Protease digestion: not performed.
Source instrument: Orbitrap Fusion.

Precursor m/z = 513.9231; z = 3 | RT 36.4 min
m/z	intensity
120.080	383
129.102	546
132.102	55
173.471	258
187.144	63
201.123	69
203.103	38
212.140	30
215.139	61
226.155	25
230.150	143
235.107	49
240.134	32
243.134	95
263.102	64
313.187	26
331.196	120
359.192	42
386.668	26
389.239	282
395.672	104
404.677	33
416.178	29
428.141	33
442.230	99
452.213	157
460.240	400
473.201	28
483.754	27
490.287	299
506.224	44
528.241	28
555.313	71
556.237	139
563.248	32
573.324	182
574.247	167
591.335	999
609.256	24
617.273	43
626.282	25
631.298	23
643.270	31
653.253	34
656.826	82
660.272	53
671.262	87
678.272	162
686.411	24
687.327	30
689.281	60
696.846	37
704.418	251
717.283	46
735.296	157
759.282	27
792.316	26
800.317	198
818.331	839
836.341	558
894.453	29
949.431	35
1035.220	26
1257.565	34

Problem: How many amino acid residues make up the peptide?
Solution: Residue count: 14.

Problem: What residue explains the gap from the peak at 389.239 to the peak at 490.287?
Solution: The match is threonine (T): gap 101.048, residue mass 101.048.

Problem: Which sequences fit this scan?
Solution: FDKDGDGTITTKEL [99%]

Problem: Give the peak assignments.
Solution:
imm(F)	120.080
y1	132.102
internal TI-CO	187.144
internal TT	203.103
internal TK-H2O	212.140
internal TI	215.139
internal TK	230.150
a2	235.107
y2-H2O	243.134
b2	263.102
internal TTK-H2O	313.187
internal TTK	331.196
internal TKE	359.192
y3	389.239
internal DKDG	416.178
internal TTKE	460.240
y4	490.287
b4	506.224
b5	563.248
y5-H2O	573.324
y5	591.335
b6	678.272
y6-H2O	686.411
y13²⁺	696.846
y6	704.418
b7-H2O	717.283
b7	735.296
b8-H2O	818.331
b8	836.341
b9	949.431